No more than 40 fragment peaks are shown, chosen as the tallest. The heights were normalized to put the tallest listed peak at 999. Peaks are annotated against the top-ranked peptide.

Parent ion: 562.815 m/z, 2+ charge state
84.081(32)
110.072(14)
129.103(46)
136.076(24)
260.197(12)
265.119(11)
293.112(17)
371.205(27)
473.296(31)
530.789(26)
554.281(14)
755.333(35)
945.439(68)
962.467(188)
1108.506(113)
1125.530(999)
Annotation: {"y2+ +KI": 260.197, "b2+ +YE": 293.112, "a2+": 265.119, "immonium K-NH3": 84.081, "immonium H": 110.072, "immonium Y": 136.076}
Rank 1: YEIHHGKKI
Est. probability: 90%
Molecular formula: C52H81N15O13
Backbone bonds with an ion: 2 of 8
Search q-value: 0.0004
Observed mass: 1123.615 Da

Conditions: Sample: Homo sapiens. The study maps the MHC class I immunopeptidome of human melanoma to identify tumor antigens for immunotherapy. HLA class I-bound peptides were immunopurified and sequenced by LC-MS/MS, and the peptides were identified against sample-specific databases built from RNA-sequencing. The deposited runs come from several melanoma samples (cell lines or tumor tissues), each injected once or twice, with no treatment groups. Protease treatment was omitted before the peptides were measured. Spectrometer: orbitrap.